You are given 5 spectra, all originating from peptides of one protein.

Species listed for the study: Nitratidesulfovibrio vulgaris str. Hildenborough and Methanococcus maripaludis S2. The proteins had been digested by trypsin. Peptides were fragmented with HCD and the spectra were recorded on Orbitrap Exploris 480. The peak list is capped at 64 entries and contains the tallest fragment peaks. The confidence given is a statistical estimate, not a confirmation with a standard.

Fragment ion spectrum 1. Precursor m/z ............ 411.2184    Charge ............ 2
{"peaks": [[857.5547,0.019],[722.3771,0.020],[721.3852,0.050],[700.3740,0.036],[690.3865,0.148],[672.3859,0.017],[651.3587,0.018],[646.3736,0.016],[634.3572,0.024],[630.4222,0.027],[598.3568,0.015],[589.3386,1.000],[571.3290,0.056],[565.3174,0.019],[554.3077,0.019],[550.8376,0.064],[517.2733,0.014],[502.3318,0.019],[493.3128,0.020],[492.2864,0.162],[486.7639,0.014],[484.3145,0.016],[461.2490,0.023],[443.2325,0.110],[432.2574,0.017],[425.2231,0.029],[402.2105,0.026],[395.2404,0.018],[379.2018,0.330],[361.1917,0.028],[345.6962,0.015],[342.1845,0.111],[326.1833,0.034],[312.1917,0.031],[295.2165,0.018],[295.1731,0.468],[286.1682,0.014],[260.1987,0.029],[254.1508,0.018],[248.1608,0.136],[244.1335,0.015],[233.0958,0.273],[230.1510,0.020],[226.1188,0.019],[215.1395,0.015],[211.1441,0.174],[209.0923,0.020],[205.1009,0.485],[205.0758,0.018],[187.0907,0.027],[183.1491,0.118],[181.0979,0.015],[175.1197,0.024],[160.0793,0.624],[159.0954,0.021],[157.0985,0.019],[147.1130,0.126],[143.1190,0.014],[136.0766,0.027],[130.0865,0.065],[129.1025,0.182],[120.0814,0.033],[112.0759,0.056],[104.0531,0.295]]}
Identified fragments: 104.0531 [immonium M], 129.1025 [y1-H2O], 130.0865 [y1-NH3], 147.1130 [y1], 183.1491 [int PI-CO], 205.1009 [a2], 211.1441 [int PI], 230.1510 [y2-H2O], 233.0958 [b2], 248.1608 [y2], 286.1682 [y5-H2O++], 295.1731 [y5++], 312.1917 [int TPI], 342.1845 [int PIM], 345.6962 [y6++], 361.1917 [y3-H2O], 379.2018 [y3], 402.2105 [prec-H2O++], 425.2231 [b4-H2O], 443.2325 [b4], 492.2864 [y4], 571.3290 [y5-H2O], 589.3386 [y5], 690.3865 [y6]
Best hit: MTPIMTK
Reliability: 0.99

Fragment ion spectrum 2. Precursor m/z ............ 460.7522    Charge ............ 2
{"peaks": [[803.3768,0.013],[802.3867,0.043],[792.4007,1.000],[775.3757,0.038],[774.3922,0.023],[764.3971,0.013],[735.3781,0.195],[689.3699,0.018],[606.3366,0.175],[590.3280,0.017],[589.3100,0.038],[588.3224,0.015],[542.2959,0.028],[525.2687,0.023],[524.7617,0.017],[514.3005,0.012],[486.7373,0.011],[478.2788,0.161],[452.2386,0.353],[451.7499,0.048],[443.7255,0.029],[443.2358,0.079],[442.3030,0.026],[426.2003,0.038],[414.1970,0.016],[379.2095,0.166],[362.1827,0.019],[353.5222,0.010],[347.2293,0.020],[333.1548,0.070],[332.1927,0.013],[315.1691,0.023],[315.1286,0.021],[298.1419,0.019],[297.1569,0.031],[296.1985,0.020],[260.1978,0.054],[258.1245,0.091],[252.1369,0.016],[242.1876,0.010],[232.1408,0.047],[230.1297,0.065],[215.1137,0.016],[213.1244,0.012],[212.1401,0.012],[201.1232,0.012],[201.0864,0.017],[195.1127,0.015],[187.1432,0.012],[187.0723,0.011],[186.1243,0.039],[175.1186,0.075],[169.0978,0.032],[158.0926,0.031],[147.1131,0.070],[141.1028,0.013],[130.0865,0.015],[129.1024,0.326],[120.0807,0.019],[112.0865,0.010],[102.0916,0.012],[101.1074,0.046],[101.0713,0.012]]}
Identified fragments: 101.0713 [immonium Q], 101.1074 [a1], 112.0865 [immonium R-NH3], 120.0807 [immonium F], 158.0926 [y1-NH3], 169.0978 [b2-NH3], 175.1186 [y1], 186.1243 [b2], 187.0723 [int GE], 215.1137 [y2-NH3], 232.1408 [y2], 297.1569 [b3-H2O], 298.1419 [b3-NH3], 315.1286 [int GEQ], 315.1691 [b3], 362.1827 [y3-NH3], 379.2095 [y3], 414.1970 [int GEQV], 426.2003 [b4-NH3], 451.7499 [prec-H2O++], 452.2386 [prec-NH3++], 478.2788 [y4], 514.3005 [a5], 525.2687 [b5-NH3], 542.2959 [b5], 589.3100 [y5-NH3], 606.3366 [y5], 689.3699 [b6], 735.3781 [y6], 774.3922 [y7-H2O], 775.3757 [y7-NH3], 792.4007 [y7]
Best hit: KGEQVFGR
Reliability: 0.99

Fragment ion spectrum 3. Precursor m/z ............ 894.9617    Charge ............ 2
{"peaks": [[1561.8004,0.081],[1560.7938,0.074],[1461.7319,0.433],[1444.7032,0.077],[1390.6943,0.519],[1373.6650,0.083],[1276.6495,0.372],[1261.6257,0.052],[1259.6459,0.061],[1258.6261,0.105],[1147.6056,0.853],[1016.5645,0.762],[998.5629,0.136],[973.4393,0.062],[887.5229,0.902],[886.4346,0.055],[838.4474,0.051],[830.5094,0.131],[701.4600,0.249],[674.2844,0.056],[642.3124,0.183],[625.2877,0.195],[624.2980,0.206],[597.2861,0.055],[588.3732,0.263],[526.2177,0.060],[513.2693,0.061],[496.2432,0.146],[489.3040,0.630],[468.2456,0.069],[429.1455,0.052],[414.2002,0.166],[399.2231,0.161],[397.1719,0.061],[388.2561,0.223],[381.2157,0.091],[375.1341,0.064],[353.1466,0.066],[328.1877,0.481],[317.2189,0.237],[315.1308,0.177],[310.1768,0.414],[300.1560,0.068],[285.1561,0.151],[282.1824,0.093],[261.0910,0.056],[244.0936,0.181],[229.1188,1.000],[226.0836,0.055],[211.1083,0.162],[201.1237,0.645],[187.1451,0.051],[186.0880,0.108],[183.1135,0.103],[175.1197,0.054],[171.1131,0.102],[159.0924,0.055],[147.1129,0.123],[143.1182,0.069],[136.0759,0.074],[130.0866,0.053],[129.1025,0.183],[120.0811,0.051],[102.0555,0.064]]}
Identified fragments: 102.0555 [a1], 129.1025 [y1-H2O], 130.0866 [y1-NH3], 143.1182 [int VA-CO], 147.1129 [y1], 171.1131 [int VA], 186.0880 [int AN], 201.1237 [a2], 211.1083 [b2-H2O], 226.0836 [int NE-H2O], 229.1188 [b2], 244.0936 [int NE], 261.0910 [int EM], 285.1561 [int VAN], 300.1560 [int GEL], 310.1768 [b3-H2O], 315.1308 [int ANE], 317.2189 [y3], 328.1877 [b3], 375.1341 [int NEM], 381.2157 [b4-H2O], 388.2561 [y4], 399.2231 [b4], 414.2002 [int VANE], 489.3040 [y5], 496.2432 [b5-NH3], 513.2693 [b5], 588.3732 [y6], 624.2980 [b6-H2O], 625.2877 [b6-NH3], 642.3124 [b6], 701.4600 [y7], 887.5229 [y9], 998.5629 [y10-H2O], 1016.5645 [y10], 1147.6056 [y11], 1276.6495 [y12], 1373.6650 [y13-NH3], 1390.6943 [y13], 1444.7032 [y14-NH3], 1461.7319 [y14], 1560.7938 [y15], 1561.8004 [y15 iso1]
Best hit: EVVANEMEGELVTAGLK
Reliability: 0.99

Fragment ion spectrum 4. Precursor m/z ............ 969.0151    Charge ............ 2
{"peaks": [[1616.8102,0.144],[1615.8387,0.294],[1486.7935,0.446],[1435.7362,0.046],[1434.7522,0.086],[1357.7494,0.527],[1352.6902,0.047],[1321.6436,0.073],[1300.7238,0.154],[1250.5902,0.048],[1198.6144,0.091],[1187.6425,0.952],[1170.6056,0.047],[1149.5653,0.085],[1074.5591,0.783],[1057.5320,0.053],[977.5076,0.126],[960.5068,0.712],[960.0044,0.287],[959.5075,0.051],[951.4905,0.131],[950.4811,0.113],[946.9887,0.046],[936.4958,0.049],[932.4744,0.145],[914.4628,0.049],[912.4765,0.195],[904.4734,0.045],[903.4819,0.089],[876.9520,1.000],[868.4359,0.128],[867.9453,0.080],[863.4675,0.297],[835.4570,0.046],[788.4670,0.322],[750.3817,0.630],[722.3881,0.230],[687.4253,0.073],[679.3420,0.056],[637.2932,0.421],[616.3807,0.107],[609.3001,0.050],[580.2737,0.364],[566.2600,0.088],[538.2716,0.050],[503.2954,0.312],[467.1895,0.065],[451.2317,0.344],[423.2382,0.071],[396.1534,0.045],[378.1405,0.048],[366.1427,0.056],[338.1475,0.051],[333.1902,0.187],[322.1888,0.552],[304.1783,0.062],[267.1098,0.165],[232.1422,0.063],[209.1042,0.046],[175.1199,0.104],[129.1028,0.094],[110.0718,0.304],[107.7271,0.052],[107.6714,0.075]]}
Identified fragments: 110.0718 [immonium H], 175.1199 [y1], 209.1042 [int AH], 232.1422 [y2], 267.1098 [int HE], 304.1783 [b3-H2O], 322.1888 [b3], 333.1902 [y3], 338.1475 [int AHE], 378.1405 [int HEE-H2O], 396.1534 [int HEE], 423.2382 [a4], 451.2317 [b4], 467.1895 [int AHEE], 503.2954 [y5], 580.2737 [b5], 609.3001 [a6], 616.3807 [y6], 637.2932 [b6], 722.3881 [a7], 750.3817 [b7], 788.4670 [y8], 863.4675 [b8], 867.9453 [y17-H2O++], 868.4359 [y17-NH3++], 876.9520 [y17++], 912.4765 [y18++], 959.5075 [b9-H2O], 960.0044 [prec-H2O++], 960.5068 [y10], 977.5076 [b9], 1057.5320 [y11-NH3], 1074.5591 [y11], 1149.5653 [b11], 1187.6425 [y12], 1300.7238 [y13], 1321.6436 [b13], 1357.7494 [y14], 1486.7935 [y15], 1615.8387 [y16]
Best hit: IAHEEGIINGDTAIGITGR
Reliability: 0.99

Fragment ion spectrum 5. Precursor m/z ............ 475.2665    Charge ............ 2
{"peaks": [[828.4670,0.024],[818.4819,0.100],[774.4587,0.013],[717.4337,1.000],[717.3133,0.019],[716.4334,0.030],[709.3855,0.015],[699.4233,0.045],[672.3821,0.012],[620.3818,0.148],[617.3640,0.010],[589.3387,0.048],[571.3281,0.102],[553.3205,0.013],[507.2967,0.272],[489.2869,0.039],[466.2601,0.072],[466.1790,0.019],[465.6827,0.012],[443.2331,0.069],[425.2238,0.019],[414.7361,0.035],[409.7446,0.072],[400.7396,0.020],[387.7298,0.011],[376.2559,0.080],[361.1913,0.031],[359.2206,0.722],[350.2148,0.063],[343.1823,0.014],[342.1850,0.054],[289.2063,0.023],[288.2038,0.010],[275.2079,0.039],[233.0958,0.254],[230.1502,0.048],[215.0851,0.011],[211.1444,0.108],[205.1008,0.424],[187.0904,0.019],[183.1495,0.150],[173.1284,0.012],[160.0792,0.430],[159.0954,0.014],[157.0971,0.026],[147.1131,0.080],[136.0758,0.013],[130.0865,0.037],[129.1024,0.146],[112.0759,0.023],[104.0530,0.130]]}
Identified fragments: 104.0530 [immonium M], 129.1024 [y1-H2O], 130.0865 [y1-NH3], 147.1131 [y1], 183.1495 [int PI-CO], 205.1008 [a2], 211.1444 [int PI], 215.0851 [b2-H2O], 230.1502 [int TK], 233.0958 [b2], 275.2079 [y2], 342.1850 [int PIM], 343.1823 [int MTK-H2O], 350.2148 [y6-H2O++], 359.2206 [y6++], 361.1913 [int MTK], 376.2559 [y3], 400.7396 [y7-H2O++], 409.7446 [y7++], 425.2238 [b4-H2O], 443.2331 [b4], 466.2601 [prec-H2O++], 489.2869 [y4-H2O], 507.2967 [y4], 571.3281 [int PIMTK], 620.3818 [y5], 699.4233 [y6-H2O], 717.4337 [y6], 818.4819 [y7]
Best hit: MTPIMTKK
Reliability: 0.99

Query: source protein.
Conserved hypothetical archaeal protein (MMP1223, Q6LXX3, Methanococcus maripaludis).

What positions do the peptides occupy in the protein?
KGEQVFGR (89-96), MTPIMTK (170-176), MTPIMTKK (170-177), EVVANEMEGELVTAGLK (208-224), IAHEEGIINGDTAIGITGR (394-412).

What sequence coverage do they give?
Residue count: 52 covered of 492 total (11%).